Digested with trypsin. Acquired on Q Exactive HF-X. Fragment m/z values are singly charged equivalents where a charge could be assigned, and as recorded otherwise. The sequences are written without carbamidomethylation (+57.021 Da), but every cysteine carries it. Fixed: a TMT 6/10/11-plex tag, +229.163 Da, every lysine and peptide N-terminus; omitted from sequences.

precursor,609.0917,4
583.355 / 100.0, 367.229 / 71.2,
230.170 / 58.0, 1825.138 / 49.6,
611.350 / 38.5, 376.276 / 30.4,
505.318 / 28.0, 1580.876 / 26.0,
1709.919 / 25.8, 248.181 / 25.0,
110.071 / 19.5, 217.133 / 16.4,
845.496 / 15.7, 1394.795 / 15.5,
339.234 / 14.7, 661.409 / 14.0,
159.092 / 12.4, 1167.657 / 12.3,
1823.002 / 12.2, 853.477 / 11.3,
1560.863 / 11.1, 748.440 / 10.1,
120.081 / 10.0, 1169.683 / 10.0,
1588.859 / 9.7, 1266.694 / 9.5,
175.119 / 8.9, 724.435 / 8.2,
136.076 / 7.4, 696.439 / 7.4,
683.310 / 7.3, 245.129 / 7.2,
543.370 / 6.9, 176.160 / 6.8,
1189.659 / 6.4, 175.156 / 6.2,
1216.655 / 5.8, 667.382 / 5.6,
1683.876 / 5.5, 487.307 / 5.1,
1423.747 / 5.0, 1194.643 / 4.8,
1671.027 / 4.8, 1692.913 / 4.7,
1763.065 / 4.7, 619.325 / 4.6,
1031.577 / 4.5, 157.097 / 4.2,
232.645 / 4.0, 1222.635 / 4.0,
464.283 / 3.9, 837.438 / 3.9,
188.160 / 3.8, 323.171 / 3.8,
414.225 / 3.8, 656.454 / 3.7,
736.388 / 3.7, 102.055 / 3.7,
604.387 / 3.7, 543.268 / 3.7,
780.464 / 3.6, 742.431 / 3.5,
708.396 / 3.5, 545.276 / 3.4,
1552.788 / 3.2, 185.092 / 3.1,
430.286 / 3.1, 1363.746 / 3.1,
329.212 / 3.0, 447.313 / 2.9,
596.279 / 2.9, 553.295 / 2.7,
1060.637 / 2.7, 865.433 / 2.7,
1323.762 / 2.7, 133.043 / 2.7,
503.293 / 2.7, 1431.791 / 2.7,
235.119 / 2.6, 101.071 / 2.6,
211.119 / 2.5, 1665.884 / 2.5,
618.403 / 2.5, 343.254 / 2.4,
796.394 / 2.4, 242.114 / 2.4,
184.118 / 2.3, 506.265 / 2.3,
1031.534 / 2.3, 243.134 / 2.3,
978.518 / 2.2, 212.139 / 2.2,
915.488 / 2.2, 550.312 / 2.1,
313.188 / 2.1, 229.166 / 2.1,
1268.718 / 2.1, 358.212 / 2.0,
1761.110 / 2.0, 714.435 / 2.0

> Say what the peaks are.
376.28 = y(1) | 505.32 = y(2) | 604.39 = y(3) | 661.41 = y(4) | 748.44 = y(5) | 845.50 = y(6) | 1167.66 = y(9) | 1323.76 = y(10) | 1394.80 = y(11) | 1580.88 = y(12) | 1709.92 = y(13) | 1823.00 = y(14) | 367.23 = b(1) | 184.12 = b(1)^2 | 464.28 = b(2) | 232.65 = b(2)^2 | 611.35 = b(3) | 724.44 = b(4) | 853.48 = b(5) | 1266.69 = b(8) | 1363.75 = b(9) | 1588.86 = b(11) | 915.49 = b(14)^2 | 487.31 = y(2)-H2O | 339.23 = a(1) | 583.36 = a(3) | 696.44 = a(4) | 1560.86 = a(11) | 157.10 = GV internal | 185.09 = PS internal | 217.13 = PF-CO internal | 242.11 = PSG internal | 243.13 = IE internal | 245.13 = PF internal | 323.17 = PPQ internal | 358.21 = PFI internal | 414.23 = WAR internal | 543.27 = EWAR internal | 101.07 = Imm-Q | 102.06 = Imm-E | 110.07 = Imm-H | 120.08 = Imm-F | 159.09 = Imm-W | 230.17 = cleaved tag

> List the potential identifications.
HPFIEWARPPQPSGVEK, 99%

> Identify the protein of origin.
Sulfotransferase 1C2 (SULT1C2, O00338), residues 80 to 96.

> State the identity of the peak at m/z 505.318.
The ion y(2) accounts for m/z 505.318: the last 2 residues (EK), charge 1+.

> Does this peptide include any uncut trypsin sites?
No missed sites.

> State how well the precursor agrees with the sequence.
The computed m/z is 609.0915; the error is therefore +0.3 ppm.